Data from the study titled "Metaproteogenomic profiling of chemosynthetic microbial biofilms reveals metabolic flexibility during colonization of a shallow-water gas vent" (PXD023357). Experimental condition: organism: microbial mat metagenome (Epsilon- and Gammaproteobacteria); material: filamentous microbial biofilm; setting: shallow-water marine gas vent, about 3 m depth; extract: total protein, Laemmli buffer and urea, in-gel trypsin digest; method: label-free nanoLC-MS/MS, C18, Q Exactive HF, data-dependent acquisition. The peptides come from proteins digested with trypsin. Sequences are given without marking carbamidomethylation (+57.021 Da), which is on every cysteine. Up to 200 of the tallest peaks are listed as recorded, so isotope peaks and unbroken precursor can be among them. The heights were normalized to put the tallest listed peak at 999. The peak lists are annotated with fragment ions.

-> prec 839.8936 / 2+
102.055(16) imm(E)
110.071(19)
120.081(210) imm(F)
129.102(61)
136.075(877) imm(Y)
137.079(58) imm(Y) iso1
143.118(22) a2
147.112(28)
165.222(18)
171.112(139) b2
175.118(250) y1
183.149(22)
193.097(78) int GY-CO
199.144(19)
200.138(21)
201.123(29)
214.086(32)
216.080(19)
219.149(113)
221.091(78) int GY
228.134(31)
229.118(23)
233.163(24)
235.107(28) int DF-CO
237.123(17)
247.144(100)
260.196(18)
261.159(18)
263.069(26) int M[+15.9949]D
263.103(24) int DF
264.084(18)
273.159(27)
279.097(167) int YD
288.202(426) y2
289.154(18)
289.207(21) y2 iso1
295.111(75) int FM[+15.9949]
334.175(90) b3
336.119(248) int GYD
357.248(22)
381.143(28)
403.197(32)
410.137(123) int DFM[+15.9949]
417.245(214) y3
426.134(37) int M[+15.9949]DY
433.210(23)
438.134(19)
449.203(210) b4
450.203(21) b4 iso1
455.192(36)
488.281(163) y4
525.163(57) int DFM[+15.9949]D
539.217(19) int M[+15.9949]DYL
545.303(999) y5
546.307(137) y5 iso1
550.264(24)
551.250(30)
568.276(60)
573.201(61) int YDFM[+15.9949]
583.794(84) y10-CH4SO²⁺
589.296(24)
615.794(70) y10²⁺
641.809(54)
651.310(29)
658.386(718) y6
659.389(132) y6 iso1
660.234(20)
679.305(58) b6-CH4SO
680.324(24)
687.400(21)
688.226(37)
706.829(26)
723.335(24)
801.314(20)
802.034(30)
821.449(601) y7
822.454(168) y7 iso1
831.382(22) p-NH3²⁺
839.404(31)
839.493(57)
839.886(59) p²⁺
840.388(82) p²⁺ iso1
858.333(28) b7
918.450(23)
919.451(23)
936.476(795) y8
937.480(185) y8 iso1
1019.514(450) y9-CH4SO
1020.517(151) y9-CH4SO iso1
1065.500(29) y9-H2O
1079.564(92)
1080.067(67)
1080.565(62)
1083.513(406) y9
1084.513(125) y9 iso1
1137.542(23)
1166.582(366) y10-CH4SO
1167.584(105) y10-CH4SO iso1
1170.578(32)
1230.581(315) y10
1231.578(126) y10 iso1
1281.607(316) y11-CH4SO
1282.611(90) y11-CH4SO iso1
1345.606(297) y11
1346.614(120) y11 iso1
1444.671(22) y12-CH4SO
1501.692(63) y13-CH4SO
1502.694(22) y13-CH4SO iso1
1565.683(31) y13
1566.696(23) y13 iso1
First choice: IGYDFM[+15.9949]DYLGAELR (confidence 50%); alternatively LGYDFM[+15.9949]DYLGAELR (confidence 50%)
I/L variants: identical fragment masses.
Measured neutral mass: 1677.773 Da